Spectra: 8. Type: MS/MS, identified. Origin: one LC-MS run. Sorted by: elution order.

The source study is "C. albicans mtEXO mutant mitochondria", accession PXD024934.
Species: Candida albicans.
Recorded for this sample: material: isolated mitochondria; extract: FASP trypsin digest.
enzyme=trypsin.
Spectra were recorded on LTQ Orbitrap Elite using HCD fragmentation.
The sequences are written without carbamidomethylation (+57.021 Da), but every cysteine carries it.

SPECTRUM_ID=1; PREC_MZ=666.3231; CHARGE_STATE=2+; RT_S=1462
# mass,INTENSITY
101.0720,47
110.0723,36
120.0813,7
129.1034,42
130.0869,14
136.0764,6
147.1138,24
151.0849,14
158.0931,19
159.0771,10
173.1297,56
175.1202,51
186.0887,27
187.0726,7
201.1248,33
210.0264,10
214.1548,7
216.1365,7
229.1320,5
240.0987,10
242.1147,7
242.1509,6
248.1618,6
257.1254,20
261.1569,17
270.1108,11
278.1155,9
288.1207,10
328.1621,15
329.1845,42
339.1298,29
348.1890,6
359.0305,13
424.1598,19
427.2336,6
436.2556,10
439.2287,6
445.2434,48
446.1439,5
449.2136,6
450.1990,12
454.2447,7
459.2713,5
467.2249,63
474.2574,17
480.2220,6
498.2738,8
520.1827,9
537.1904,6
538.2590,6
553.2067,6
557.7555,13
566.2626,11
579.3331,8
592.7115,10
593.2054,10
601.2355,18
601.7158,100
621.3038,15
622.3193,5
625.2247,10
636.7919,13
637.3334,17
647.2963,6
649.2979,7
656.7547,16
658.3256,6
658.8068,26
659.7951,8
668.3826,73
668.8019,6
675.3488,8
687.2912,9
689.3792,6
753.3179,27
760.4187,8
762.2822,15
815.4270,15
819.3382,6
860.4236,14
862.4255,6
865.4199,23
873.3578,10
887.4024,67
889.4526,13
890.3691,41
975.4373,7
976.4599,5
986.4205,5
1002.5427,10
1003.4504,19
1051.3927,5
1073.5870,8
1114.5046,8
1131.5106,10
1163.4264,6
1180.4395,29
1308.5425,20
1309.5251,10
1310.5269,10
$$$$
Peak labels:
101.0720 Q immonium
110.0723 H immonium
129.1034 y1-H2O
130.0869 y1-NH3
147.1138 y1
173.1297 a2
201.1248 b2
261.1569 y2
329.1845 b3
348.1890 y3
427.2336 y4-H2O
445.2434 y4
446.1439 internal-HGND(na)
557.7555 y10-NH3^2+
566.2626 y10^2+
579.3331 b5
753.3179 y7
873.3578 y8-NH3
887.4024 b8
890.3691 y8
986.4205 y9-NH3
1003.4504 y9
1114.5046 y10-NH3
1131.5106 y10
Interpretation: SLQIHGNDPSNK and a sodium ion in place of a proton (+21.982 Da), position not fixed by the fragments (good)
Neutral mass: 1330.632 Da

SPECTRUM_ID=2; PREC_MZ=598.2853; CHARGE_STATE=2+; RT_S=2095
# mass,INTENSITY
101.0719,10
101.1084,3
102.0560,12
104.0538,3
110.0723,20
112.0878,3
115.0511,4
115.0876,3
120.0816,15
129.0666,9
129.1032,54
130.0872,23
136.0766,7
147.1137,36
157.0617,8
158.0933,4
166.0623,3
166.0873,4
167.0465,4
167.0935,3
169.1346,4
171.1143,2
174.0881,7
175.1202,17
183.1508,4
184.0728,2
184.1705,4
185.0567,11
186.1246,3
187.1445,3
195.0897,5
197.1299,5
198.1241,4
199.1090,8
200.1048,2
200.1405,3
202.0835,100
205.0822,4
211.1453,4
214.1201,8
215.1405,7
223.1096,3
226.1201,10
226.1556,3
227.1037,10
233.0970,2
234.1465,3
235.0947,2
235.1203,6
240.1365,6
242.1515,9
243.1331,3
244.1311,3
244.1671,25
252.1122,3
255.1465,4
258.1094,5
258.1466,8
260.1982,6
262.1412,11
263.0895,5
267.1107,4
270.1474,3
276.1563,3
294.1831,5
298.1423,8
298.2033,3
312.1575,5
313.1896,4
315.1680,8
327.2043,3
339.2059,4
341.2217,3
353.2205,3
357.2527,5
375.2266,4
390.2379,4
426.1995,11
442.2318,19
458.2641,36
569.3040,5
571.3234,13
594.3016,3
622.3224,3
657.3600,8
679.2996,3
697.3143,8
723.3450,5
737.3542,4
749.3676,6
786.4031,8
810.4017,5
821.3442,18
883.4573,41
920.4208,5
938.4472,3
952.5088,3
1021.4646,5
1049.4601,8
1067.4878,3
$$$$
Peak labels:
101.0719 a2
101.1084 K immonium
102.0560 E immonium
129.0666 b2
129.1032 y1-H2O
130.0872 y1-NH3
147.1137 y1
258.1094 b3
258.1466 y2-H2O
276.1563 y2
375.2266 y3
679.2996 y7-H2O
697.3143 y7
810.4017 y8
821.3442 b9
920.4208 b10
1021.4646 a11
1049.4601 b11
Interpretation: GAEQLGAGDVEK + a sodium ion in place of a proton (+21.982 Da) (site open) (good)
Neutral mass: 1194.556 Da

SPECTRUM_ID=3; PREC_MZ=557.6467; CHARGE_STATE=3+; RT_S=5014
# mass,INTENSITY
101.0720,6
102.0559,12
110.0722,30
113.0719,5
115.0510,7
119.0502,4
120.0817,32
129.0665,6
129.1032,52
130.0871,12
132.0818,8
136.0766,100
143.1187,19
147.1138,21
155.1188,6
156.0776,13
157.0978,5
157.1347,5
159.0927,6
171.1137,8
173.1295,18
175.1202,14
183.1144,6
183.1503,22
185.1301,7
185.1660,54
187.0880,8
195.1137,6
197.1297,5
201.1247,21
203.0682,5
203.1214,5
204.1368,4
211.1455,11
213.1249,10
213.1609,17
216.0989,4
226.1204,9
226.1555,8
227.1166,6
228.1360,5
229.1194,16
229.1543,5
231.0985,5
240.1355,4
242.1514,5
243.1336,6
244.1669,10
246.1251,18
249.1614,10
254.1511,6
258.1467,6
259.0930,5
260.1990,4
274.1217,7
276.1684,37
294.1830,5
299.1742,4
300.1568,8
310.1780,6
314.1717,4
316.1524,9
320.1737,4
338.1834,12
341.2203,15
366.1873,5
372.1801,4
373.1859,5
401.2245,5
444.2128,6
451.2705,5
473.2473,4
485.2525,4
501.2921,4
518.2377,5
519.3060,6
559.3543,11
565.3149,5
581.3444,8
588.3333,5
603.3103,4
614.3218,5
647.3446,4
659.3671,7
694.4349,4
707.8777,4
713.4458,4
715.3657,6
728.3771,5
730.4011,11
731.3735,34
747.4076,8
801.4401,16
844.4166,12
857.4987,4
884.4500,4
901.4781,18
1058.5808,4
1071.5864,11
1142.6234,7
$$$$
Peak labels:
175.1202 y1
185.1660 a2
213.1609 b2
276.1684 y2
366.1873 y6^2+
373.1859 y3-H2O
731.3735 y6
884.4500 y8-NH3
901.4781 y8
1071.5864 y10
1142.6234 y11
Interpretation: LVSDIAGLGIPDKDTR as its M+1 isotope (good)
Molecular formula: C72H124N20O25 | Neutral mass: 1669.918 Da (M+1 peak)

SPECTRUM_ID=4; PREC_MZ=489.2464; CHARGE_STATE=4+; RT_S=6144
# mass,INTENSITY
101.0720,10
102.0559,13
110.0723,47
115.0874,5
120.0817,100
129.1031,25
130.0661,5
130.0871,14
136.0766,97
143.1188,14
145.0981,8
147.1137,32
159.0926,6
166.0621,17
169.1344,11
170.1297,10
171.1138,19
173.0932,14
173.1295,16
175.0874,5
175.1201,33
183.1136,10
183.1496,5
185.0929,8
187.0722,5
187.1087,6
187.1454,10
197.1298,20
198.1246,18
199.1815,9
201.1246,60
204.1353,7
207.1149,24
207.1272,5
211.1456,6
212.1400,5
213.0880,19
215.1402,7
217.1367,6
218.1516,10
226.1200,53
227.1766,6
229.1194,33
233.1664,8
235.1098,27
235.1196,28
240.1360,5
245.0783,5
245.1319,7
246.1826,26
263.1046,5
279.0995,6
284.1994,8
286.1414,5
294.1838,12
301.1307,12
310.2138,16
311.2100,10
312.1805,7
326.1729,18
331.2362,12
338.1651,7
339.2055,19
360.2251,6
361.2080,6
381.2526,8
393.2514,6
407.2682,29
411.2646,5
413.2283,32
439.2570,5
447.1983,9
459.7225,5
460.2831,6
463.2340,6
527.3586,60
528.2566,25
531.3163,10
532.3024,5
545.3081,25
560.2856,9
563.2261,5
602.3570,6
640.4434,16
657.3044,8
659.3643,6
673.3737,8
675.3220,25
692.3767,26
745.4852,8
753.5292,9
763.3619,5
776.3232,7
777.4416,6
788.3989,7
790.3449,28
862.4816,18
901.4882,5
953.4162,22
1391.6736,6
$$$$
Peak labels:
102.0559 E immonium
110.0723 H immonium
120.0817 F immonium
136.0766 Y immonium
175.1201 y1
201.1246 a2
207.1149 y3^2+
229.1194 b2
312.1805 y2
326.1729 internal-EVP
338.1651 y5^2+
413.2283 y3
439.2570 internal-PDLL
447.1983 internal-PHPD
463.2340 internal-EVPH
528.2566 y4
560.2856 internal-PHPDL
657.3044 y5-H2O
659.3643 b6
673.3737 internal-PHPDLL
675.3220 y5
790.3449 y6
953.4162 y7
1391.6736 y11
Interpretation: VEVPHPDLLYDFDTHR as its M+1 isotope (firm)
Molecular formula: C89H129N23O27 | Neutral mass: 1952.956 Da (M+1 peak)

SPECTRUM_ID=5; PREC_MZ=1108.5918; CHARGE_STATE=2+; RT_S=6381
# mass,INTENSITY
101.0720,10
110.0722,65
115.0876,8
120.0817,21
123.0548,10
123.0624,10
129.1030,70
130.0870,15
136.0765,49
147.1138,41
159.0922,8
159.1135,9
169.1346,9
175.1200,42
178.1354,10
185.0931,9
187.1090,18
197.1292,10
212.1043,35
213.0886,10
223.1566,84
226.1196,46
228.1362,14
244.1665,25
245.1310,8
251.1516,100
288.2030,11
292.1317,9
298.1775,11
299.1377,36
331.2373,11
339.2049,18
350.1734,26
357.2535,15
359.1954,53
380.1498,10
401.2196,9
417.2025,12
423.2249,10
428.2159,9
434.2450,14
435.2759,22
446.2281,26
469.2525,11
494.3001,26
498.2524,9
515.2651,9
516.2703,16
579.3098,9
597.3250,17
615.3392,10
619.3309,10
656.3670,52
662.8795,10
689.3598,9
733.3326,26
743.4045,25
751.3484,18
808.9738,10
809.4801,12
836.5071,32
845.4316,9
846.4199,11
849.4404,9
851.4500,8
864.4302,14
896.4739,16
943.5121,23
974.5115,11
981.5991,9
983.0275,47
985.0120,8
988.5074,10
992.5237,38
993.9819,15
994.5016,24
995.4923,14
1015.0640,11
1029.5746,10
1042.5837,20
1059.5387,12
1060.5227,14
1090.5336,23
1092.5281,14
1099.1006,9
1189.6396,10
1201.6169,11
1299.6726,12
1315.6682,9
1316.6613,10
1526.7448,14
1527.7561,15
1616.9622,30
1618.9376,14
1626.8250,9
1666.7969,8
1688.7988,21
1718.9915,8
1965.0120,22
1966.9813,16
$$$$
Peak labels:
101.0720 Q immonium
110.0722 H immonium
129.1030 y1-H2O
130.0870 y1-NH3
147.1138 y1
223.1566 a2
251.1516 b2
298.1775 internal-LSP
339.2049 internal-LPQ
359.1954 y3
428.2159 y4-H2O
446.2281 y4
656.3670 y6
743.4045 y7
943.5121 y9
974.5115 y18-NH3^2+
983.0275 y18^2+
1042.5837 y10
1060.5227 b9
1099.1006 prec-H2O^2+
1626.8250 y15
Interpretation: HLPQLNNDQIVSLSPLSPDK as its M+1 isotope (firm)
Molecular formula: C97H159N27O32 | Neutral mass: 2215.169 Da (M+1 peak)

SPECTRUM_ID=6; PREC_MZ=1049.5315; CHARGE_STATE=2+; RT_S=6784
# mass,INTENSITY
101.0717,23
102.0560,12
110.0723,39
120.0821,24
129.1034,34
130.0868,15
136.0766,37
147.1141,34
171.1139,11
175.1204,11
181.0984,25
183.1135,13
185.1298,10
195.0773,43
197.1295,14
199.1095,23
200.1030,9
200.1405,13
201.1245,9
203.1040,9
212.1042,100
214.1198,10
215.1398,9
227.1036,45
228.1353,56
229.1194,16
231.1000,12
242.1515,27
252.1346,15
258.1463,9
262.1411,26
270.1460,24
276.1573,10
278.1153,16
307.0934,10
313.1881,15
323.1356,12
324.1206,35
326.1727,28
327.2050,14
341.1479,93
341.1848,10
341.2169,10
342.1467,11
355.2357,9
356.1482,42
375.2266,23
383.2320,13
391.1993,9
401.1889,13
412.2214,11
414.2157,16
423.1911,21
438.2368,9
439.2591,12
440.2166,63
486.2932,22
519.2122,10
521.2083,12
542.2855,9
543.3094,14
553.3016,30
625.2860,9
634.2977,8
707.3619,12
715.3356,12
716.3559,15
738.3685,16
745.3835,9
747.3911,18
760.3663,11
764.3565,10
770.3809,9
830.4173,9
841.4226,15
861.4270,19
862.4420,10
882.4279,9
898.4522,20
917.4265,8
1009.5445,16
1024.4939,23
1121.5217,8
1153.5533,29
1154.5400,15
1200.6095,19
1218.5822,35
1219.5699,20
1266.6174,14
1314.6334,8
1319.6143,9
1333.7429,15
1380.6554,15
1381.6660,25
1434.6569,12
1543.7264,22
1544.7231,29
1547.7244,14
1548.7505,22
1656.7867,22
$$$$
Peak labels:
102.0560 E immonium
129.1034 y1-H2O
130.0868 y1-NH3
136.0766 Y immonium
147.1141 y1
195.0773 b2-NH3
212.1042 b2
262.1411 y2
323.1356 b3-H2O
324.1206 b3-NH3
326.1727 internal-PEV
341.1479 b3
375.2266 y3
391.1993 internal-LYN
412.2214 a4
423.1911 b4-NH3
439.2591 internal-PEVL
440.2166 b4
553.3016 b5
716.3559 b6
747.3911 y7
830.4173 b7
861.4270 y8
1024.4939 y9
1153.5533 y10
1218.5822 b10-NH3
1266.6174 y11
1380.6554 y12
1381.6660 y12 isotope
1543.7264 y13
1544.7231 y13 isotope
1656.7867 y14
Interpretation: NPEVLYNIEYNSADVIDK as its M+2 isotope (good)
Molecular formula: C93H142N22O33 | Neutral mass: 2097.048 Da (M+2 peak)

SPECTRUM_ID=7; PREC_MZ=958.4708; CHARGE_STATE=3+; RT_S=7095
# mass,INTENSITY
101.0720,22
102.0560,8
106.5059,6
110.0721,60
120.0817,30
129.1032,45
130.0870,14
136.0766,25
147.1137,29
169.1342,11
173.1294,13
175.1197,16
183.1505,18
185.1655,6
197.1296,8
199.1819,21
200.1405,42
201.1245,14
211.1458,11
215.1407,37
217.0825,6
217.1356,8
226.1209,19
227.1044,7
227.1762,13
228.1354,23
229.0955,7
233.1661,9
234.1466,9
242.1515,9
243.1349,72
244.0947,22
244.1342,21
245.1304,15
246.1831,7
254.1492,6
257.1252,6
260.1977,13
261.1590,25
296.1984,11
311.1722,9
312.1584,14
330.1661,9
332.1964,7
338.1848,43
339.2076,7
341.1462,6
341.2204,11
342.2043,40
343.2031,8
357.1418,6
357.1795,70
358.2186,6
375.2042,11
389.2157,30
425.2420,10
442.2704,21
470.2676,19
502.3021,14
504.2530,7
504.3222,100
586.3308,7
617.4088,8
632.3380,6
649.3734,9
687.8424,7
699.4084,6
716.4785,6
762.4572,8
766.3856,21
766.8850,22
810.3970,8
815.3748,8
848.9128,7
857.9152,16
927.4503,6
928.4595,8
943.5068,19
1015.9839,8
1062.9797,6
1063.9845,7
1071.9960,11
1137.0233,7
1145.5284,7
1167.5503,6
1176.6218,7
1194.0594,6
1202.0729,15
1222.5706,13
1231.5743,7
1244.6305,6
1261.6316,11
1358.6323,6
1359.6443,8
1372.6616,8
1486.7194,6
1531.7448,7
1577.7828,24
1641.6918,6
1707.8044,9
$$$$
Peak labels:
101.0720 Q immonium
102.0560 E immonium
110.0721 H immonium
120.0817 F immonium
129.1032 y1-H2O
130.0870 y1-NH3
147.1137 y1
215.1407 a2
242.1515 internal-LGA
243.1349 b2
244.1342 y2-NH3
261.1590 y2
332.1964 y3
341.2204 internal-NIL
357.1795 b3
375.2042 internal-LFN
389.2157 y4
442.2704 a4
470.2676 b4
502.3021 y5
632.3380 y6-NH3
649.3734 y6
762.4572 y7
848.9128 y15-NH3^2+
1062.9797 y19-H2O^2+
1071.9960 y19^2+
1137.0233 y20-NH3^2+
1145.5284 y20^2+
1202.0729 y21^2+
1358.6323 y12
1359.6443 y12 isotope
1486.7194 y13
Interpretation: IENILFNNNSNIQHDDNDLFLGANK as its M+1 isotope (firm)
Molecular formula: C124H190N36O43 | Neutral mass: 2872.391 Da (M+1 peak)

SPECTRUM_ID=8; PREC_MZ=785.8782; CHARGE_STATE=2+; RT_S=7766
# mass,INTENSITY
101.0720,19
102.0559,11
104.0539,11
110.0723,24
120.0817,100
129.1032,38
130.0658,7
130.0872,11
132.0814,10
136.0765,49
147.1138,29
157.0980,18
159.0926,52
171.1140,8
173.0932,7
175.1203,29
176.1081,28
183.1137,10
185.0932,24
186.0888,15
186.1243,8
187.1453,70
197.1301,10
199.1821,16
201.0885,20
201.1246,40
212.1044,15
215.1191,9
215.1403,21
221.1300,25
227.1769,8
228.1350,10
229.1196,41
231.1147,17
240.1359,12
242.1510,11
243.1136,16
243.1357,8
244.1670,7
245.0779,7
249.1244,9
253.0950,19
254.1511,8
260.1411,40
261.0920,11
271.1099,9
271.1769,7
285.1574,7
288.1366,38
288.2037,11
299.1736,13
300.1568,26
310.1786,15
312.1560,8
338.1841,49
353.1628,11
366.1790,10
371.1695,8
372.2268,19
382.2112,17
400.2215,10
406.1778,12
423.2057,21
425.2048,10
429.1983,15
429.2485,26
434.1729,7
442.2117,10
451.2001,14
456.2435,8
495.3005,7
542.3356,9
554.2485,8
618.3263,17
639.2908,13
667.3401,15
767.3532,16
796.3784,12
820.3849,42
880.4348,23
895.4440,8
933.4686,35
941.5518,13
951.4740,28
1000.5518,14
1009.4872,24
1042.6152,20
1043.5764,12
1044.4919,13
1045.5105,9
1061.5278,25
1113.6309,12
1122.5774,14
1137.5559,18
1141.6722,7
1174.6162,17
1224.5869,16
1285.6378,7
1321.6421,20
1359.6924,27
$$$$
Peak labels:
101.0720 Q immonium
120.0817 F immonium
136.0765 Y immonium
159.0926 W immonium
175.1203 y1
221.1300 a2
231.1147 b2-H2O
249.1244 b2
338.1841 y2
442.2117 internal-PSWA
639.2908 y4
767.3532 y5
880.4348 y6
933.4686 y7-H2O
951.4740 y7
1137.5559 y8
1224.5869 y9
1321.6421 y10
Interpretation: FTPSWALQWDYR as its M+1 isotope (good)
Molecular formula: C76H100N18O19 | Neutral mass: 1569.742 Da (M+1 peak)